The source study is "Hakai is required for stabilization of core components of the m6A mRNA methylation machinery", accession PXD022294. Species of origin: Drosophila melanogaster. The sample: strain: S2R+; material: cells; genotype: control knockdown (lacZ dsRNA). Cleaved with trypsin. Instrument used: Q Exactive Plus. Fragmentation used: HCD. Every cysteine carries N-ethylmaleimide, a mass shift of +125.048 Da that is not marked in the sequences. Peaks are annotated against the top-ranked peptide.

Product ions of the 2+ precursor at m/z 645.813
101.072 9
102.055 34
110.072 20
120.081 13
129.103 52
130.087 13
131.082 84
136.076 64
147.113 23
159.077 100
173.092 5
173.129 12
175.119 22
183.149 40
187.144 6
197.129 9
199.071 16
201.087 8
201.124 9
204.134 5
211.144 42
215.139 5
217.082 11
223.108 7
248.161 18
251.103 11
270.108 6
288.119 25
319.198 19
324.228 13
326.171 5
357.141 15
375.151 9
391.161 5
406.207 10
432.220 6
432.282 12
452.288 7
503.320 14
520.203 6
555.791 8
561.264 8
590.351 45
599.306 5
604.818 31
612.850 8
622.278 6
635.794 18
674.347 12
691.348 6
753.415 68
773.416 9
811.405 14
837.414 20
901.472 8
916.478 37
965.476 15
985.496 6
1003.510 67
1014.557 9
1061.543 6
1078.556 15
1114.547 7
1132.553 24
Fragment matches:
  147.113 y1 +K
  248.161 y2 +T
  319.198 y3 +A
  432.282 y4 +L
  503.320 y5 +A
  590.351 y6 +S
  753.415 y7 +Y
  916.478 y8 +Y
  1003.510 y9 +S
  1132.553 y10 +E
  159.077 b2 +SA
  288.119 b3 +E
  375.151 b4 +S
  129.103 y1-H2O
  130.087 y1-NH3
  985.496 y9-H2O
  1114.547 y10-H2O
  270.108 b3-H2O
  357.141 b4-H2O
  520.203 b5-H2O
  131.082 a2
  173.092 internal AT
  199.071 internal ES-H2O
  201.087 internal AE
  217.082 internal ES
  223.108 internal SY-CO
  251.103 internal SY
  102.055 immonium E
  136.076 immonium Y
Likeliest peptide: SAESYYSALATK (confidence 0.99)
Molecular formula: C57H87N13O21; Matched intensity: 65%; Cleavages seen: 10 of 11; Protein match: Ectopic P granules protein 5 homolog (Epg5, Q9VE34); Protein positions: 1245-1256; Protein's organism: Drosophila melanogaster